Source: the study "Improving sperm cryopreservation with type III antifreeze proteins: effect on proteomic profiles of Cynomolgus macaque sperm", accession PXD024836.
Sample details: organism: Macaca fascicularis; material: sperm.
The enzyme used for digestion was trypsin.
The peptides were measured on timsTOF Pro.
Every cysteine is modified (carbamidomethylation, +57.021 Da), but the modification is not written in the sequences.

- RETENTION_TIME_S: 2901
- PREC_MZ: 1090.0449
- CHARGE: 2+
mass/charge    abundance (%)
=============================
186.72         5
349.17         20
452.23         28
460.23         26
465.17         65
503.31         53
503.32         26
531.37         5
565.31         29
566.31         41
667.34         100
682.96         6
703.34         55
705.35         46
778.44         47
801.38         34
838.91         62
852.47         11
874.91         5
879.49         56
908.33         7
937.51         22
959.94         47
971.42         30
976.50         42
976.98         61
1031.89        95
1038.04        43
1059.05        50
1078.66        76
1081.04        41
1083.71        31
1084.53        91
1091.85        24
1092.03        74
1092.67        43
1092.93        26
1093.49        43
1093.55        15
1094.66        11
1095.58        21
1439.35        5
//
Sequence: NLHSITGTLM[Oxidation]TDTQFVSAVK [high, 90%]
PTMs: oxidation on M10 | Theoretical neutral mass: 2178.0991 Da | Matched intensity: 33% | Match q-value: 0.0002 | Order not shown by the fragments: N1-L2, H3-S4, T6-L9, T11-D12, Q14-F15, V16-K20
Marked peaks: {"503.32": "y_5", "778.44": "y_7", "879.49": "y_8", "1095.58": "y_10", "976.50": "y_18++", "452.23": "b_4", "565.31": "b_5", "937.51": "b_9", "1084.53": "b_10", "838.91": "b_15++", "1081.04": "prec-H2O++", "465.17": "internal M[Oxidation]TDT"}